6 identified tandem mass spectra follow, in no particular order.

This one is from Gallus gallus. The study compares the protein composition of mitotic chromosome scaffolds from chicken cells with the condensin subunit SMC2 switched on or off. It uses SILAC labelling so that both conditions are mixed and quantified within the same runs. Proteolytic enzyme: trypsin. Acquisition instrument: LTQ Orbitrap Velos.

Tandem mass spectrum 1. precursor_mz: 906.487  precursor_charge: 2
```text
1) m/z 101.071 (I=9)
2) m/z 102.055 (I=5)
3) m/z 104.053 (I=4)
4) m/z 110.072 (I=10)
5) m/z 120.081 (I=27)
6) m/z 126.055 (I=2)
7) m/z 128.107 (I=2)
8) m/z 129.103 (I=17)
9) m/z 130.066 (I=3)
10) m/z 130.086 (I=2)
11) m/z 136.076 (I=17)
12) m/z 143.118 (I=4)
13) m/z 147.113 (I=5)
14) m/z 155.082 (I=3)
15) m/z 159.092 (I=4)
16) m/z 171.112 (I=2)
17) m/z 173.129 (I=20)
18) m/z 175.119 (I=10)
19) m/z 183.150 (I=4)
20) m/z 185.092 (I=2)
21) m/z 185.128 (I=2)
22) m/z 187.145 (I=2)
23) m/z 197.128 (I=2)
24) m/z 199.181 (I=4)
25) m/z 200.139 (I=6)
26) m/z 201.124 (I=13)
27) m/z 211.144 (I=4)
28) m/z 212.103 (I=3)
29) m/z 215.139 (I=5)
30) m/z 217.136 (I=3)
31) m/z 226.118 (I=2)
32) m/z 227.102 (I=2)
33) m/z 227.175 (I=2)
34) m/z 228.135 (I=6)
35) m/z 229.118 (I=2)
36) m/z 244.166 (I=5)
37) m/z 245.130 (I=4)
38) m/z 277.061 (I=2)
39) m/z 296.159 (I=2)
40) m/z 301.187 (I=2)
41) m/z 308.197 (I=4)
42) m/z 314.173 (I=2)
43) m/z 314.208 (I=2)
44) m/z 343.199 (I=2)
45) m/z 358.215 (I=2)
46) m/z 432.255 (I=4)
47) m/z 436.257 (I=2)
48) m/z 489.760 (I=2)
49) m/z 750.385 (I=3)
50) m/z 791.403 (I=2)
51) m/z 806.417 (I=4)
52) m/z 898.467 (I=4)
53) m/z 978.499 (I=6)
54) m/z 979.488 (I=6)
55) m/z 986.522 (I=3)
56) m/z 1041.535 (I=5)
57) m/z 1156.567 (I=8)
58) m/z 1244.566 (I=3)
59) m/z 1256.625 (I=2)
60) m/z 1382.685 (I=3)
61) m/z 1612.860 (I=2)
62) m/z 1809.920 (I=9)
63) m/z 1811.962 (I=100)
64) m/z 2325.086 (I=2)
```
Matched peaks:
  175.119 y1 +R
  432.255 y3 +KE
  791.403 y6 +LMD
  1041.535 y8 +HI
  1156.567 y9 +D
  806.417 y13^2+
  201.124 b2 +SI
  314.208 b3 +L
  173.129 a2
  1811.962 precursor
  343.199 int. LTQ
  358.215 int. ILM
  101.071 imm. Q
  102.055 imm. E
  104.053 imm. M
  110.072 imm. H
Possible sequences:
1) SILTQIDHILMDKER [0.99]
Calculated mass: 1810.9611 Da

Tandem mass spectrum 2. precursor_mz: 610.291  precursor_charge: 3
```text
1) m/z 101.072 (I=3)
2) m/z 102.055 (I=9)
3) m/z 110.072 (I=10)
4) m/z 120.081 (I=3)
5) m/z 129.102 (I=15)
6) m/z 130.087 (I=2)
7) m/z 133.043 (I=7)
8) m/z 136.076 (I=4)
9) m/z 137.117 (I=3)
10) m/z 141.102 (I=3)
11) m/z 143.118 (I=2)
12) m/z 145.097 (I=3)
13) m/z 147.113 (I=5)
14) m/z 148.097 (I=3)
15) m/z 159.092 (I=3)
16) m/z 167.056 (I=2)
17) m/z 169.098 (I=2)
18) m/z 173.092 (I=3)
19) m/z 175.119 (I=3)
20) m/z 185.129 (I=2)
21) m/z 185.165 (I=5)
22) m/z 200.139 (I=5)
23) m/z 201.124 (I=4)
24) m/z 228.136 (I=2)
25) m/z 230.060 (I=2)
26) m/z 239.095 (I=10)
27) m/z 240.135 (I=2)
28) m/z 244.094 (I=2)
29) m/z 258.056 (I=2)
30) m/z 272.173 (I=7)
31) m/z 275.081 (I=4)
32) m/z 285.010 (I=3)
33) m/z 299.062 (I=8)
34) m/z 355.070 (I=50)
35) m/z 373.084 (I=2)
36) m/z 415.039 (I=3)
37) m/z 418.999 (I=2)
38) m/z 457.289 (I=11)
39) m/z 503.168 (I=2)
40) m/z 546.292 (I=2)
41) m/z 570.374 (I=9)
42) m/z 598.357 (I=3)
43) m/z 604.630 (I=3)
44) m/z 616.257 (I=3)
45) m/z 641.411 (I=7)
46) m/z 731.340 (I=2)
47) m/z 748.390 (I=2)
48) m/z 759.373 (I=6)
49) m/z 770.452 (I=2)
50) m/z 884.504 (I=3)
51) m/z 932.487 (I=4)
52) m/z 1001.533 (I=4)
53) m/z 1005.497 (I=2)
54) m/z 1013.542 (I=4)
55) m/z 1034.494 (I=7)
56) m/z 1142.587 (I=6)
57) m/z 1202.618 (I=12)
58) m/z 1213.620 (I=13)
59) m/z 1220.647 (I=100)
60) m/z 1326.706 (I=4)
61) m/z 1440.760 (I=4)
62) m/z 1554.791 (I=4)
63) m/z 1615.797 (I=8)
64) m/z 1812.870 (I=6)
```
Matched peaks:
  175.119 y1 +R
  272.173 y2 +P
  457.289 y4 +GK
  570.374 y5 +L
  641.411 y6 +A
  770.452 y7 +E
  884.504 y8 +N
  1013.542 y9 +E
  1142.587 y10 +E
  1213.620 y11 +A
  1326.706 y12 +L
  1440.760 y13 +N
  1554.791 y14 +N
  275.081 b2 +C[+57.0215]N
  503.168 b4 +NN
  616.257 b5 +L
  258.056 b2-NH3
  133.043 a1
  102.055 imm. E
Possible sequences:
1) C[+57.0215]NNNLAEENEALGKPR [0.99]
Calculated mass: 1827.8534 Da

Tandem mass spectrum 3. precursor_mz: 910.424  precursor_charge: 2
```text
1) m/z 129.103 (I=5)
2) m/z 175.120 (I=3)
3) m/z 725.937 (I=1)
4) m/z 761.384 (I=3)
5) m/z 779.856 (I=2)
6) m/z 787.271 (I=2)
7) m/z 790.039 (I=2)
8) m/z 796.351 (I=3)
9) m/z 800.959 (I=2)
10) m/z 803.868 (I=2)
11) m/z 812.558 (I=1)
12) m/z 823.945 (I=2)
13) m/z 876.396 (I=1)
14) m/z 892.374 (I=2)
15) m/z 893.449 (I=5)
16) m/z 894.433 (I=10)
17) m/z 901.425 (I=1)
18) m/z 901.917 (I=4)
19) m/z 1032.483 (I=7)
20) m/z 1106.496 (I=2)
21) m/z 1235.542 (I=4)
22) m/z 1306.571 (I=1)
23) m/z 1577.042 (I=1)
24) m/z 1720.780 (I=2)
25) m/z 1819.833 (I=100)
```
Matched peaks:
  175.120 y1 +R
  761.384 y6
  876.396 y7 +D
  1106.496 y9 +TE
  1235.542 y10 +E
  1306.571 y11 +A
  1720.780 y15
  901.425 precursor-H2O^2+
  901.917 precursor-NH3^2+
  1819.833 precursor
Possible sequences:
1) VKDGNAETEDNQSEKR [0.90]
Calculated mass: 1818.8344 Da

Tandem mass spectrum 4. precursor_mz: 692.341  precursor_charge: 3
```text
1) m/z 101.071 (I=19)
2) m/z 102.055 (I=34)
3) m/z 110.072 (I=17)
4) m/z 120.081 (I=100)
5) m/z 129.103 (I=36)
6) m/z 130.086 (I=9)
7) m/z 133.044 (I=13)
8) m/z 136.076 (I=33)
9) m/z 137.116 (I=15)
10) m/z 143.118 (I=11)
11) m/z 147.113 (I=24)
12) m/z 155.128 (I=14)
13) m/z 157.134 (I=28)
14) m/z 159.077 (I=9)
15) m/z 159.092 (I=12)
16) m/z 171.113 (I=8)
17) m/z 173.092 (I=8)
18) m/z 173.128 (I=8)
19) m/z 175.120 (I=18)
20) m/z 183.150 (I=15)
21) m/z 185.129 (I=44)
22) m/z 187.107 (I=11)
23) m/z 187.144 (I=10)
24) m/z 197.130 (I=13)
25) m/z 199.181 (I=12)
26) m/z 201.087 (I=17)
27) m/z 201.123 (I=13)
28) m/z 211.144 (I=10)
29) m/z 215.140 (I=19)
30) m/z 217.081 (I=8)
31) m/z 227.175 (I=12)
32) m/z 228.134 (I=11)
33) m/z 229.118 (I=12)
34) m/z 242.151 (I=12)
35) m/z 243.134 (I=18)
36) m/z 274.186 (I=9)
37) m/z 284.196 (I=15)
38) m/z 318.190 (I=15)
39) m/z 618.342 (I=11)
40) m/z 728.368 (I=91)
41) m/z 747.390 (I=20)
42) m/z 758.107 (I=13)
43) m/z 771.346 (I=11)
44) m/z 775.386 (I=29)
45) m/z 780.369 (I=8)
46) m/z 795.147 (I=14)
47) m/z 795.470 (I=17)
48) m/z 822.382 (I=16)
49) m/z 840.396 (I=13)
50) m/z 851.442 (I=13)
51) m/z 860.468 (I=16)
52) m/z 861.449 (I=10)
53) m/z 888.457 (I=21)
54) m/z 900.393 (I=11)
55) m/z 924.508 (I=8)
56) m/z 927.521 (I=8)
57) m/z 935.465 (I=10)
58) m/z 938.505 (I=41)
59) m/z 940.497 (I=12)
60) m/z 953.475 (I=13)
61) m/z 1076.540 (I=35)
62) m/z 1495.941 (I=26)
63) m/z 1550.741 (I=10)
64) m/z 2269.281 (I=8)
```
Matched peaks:
  147.113 y1 +K
  618.342 y5
  747.390 y6 +E
  860.468 y7 +L
  1076.540 y9 +SE
  242.151 b3 +AAV
  771.346 b8
  900.393 b9 +E
  129.103 y1-H2O
  130.086 y1-NH3
  101.071 imm. Q
  102.055 imm. E
Possible sequences:
1) AAVEEAEAEVSELETQLEK [0.90]
Calculated mass: 2073.9954 Da

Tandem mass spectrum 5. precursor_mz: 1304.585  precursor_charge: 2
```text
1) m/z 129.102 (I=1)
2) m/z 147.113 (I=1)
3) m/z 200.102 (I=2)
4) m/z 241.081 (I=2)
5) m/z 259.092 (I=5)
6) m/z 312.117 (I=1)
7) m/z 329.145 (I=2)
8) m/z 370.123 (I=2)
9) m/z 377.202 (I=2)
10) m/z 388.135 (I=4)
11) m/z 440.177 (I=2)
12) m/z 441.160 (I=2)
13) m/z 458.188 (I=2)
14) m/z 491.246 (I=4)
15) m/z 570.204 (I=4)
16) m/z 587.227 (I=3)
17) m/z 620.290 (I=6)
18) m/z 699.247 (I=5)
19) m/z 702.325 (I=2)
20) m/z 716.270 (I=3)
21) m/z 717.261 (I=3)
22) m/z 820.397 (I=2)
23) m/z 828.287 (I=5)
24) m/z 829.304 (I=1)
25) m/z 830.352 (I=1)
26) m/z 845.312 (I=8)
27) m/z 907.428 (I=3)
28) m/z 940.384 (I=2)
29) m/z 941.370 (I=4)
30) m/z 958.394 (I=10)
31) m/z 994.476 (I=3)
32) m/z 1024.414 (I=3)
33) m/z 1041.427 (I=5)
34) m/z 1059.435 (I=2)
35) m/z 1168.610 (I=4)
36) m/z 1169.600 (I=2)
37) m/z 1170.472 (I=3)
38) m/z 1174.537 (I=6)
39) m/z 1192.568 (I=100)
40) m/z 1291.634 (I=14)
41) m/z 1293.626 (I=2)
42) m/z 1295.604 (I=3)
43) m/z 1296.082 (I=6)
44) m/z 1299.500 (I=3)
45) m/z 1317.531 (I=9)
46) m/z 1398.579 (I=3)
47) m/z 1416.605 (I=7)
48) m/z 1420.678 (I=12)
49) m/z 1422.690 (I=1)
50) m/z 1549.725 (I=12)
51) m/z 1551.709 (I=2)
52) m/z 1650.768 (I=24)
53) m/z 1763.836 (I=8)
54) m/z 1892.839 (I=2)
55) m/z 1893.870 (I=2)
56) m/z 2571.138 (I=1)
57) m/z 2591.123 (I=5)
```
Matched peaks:
  147.113 y1 +K
  377.202 y3 +TE
  491.246 y4 +N
  620.290 y5 +E
  820.397 y7 +TV
  907.428 y8 +S
  994.476 y9 +S
  1192.568 y11 +PT
  1291.634 y12 +V
  1420.678 y13 +E
  1549.725 y14 +E
  1650.768 y15 +T
  1763.836 y16 +L
  200.102 b2 +QA
  329.145 b3 +E
  458.188 b4 +E
  587.227 b5 +E
  716.270 b6 +E
  845.312 b7 +E
  958.394 b8 +L
  1059.435 b9 +T
  1317.531 b11 +EE
  1416.605 b12 +V
  129.102 y1-H2O
  702.325 y6-NH3
  1174.537 y11-H2O
  312.117 b3-NH3
  440.177 b4-H2O
  441.160 b4-NH3
  570.204 b5-NH3
  699.247 b6-NH3
  828.287 b7-NH3
  940.384 b8-H2O
  941.370 b8-NH3
  1041.427 b9-H2O
  1170.472 b10-H2O
  1299.500 b11-H2O
  1398.579 b12-H2O
  1296.082 precursor-NH3^2+
  241.081 int. EE-H2O
  259.092 int. EE
  370.123 int. EEE-H2O
  388.135 int. EEE
Possible sequences:
1) QAEEEEELTEEVPTSSTVENTEK [0.99]
Calculated mass: 2607.1559 Da

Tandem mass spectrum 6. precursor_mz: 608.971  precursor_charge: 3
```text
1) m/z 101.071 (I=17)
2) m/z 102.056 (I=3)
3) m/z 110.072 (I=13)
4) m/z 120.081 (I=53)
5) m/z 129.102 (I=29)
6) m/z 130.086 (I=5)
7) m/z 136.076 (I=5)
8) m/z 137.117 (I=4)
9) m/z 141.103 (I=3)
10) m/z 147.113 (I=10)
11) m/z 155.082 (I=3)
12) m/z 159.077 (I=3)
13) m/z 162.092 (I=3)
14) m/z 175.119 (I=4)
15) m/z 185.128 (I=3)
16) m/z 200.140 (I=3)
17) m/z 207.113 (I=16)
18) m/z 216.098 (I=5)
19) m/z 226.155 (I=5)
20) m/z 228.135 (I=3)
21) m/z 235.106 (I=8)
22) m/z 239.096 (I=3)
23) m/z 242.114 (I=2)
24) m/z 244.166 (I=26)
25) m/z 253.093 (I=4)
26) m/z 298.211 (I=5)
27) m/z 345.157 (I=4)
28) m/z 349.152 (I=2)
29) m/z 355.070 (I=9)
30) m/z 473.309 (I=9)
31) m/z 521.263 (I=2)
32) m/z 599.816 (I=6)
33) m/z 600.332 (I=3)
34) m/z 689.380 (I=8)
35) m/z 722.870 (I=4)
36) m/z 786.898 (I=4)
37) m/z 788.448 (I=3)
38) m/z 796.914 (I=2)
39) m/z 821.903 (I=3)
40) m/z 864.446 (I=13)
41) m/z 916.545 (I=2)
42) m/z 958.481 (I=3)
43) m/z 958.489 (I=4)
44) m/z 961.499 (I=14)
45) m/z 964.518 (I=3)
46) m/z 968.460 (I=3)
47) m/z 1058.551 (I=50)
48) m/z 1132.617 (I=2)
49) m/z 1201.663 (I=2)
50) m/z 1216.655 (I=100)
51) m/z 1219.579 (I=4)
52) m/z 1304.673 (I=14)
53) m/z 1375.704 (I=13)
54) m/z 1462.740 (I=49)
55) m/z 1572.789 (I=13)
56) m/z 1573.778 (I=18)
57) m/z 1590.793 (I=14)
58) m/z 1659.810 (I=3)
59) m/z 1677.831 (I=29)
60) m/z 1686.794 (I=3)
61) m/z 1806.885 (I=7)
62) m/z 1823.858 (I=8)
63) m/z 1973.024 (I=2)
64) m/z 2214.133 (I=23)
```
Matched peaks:
  147.113 y1 +K
  244.166 y2 +P
  473.309 y4 +TK
  689.380 y6 +TD
  788.448 y7 +V
  916.545 y8 +K
  1132.617 y10 +TD
  1304.673 y12 +GD
  1375.704 y13 +A
  1462.740 y14 +S
  1590.793 y15 +Q
  1677.831 y16 +S
  235.106 b2 +FS
  129.102 y1-H2O
  130.086 y1-NH3
  226.155 y2-H2O
  722.870 y14-H2O^2+
  1572.789 y15-H2O
  1573.778 y15-NH3
  786.898 y15-H2O^2+
  1659.810 y16-H2O
  345.157 b3-H2O
  207.113 a2
  159.077 int. SA
  216.098 int. SQ
  101.071 imm. Q
  120.081 imm. F
Possible sequences:
1) FSQSAGDTDKVTDTKPK [0.99]
Calculated mass: 1823.8901 Da